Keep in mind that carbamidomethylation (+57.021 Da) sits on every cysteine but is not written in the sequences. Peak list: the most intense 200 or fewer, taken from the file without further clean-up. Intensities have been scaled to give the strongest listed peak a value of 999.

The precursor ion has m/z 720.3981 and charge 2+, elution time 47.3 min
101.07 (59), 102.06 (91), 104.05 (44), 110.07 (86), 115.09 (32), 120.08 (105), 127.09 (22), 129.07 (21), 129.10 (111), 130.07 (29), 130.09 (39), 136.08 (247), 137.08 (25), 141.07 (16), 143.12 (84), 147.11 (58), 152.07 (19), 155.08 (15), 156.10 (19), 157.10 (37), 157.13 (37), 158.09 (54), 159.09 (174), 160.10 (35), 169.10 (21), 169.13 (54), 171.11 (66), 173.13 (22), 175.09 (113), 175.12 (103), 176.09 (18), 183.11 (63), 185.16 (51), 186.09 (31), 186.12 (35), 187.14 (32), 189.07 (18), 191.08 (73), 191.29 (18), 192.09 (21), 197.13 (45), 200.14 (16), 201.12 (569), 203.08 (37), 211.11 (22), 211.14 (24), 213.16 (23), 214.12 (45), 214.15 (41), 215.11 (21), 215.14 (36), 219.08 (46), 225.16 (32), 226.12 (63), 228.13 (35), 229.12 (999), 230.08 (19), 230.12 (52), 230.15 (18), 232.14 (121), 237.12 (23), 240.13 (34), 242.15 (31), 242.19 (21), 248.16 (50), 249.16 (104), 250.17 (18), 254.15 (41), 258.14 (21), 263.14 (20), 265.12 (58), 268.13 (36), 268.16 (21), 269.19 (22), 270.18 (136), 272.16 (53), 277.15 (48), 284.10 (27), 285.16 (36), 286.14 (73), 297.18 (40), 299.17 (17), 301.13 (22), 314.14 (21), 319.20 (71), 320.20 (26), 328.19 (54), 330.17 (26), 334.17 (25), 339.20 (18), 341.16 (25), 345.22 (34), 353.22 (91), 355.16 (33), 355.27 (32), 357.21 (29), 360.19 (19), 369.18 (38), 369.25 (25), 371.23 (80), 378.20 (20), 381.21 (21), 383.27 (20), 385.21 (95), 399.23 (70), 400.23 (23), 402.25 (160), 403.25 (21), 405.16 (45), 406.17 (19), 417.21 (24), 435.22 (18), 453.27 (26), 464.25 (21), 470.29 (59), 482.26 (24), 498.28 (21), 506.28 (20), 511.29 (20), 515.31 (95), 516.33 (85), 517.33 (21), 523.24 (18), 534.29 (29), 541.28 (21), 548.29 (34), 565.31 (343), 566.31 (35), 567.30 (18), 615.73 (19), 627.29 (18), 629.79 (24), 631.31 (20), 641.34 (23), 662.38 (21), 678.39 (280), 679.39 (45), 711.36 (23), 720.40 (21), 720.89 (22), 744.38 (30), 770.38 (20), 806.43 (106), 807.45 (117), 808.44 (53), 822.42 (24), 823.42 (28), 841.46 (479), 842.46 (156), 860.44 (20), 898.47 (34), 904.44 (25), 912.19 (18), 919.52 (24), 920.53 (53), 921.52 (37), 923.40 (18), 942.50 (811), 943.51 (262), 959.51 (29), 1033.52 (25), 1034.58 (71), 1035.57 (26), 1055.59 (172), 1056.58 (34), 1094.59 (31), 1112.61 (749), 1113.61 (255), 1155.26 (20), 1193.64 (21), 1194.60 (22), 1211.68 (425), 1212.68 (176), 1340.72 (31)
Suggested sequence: VEVGLTYIYGIGR
Certainty: 99%
Not ruled out: none found
Chemical formula: C67H106N16O19 | Monoisotopic mass: 1438.7820 Da | Precursor error: -0.3 ppm | Matched intensity: 66% | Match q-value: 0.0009 | Source protein: Small ribosomal subunit protein uS13 (rpsM, E6MHK0) | Protein positions: 15-27 | Organism: Pseudoramibacter alactolyticus
Labelled peaks:
175.12 → y1+
232.14 → y2+
345.22 → y3+
402.25 → y4+
565.31 → y5+
678.39 → y6+
841.46 → y7+
942.50 → y8+
1055.59 → y9+
1112.61 → y10+
1211.68 → y11+
1340.72 → y12+
229.12 → b2+
328.19 → b3+
385.21 → b4+
158.09 → y1-NH3+
215.11 → y2-NH3+
1094.59 → y10-H2O+
211.11 → b2-H2O+
201.12 → a2+
357.21 → a4+
720.40 → prec++
129.10 → VG-CO internal
143.12 → GL-CO internal
157.10 → VG internal
171.11 → GL internal
187.14 → LT-CO internal
197.13 → LT-H2O internal
215.14 → LT internal
228.13 → GIG internal
237.12 → TY-CO internal
249.16 → YI-CO internal
254.15 → GLT-H2O internal
265.12 → TY internal
268.13 → EVG-H2O internal
270.18 → VGL internal
272.16 → GLT internal
277.15 → YI internal
286.14 → EVG internal
334.17 → IYG internal
360.19 → LTY-H2O internal
371.23 → VGLT internal
378.20 → LTY internal
399.23 → EVGL internal
435.22 → GLTY internal
102.06 → imm. E
136.08 → imm. Y
137.08 → imm. Y iso1
230.12 → b2+ iso1
400.23 → EVGL internal iso1
403.25 → y4+ iso1
566.31 → y5+ iso1
842.46 → y7+ iso1
943.51 → y8+ iso1
1113.61 → y10+ iso1
1212.68 → y11+ iso1

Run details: Species in the dataset: Anaerostipes caccae and Pseudoramibacter alactolyticus. Sample details: material: cells; time: mid-exponential phase. Enzyme used for proteolysis: trypsin. Mass spectrometer: Q Exactive. Fragmentation method: HCD.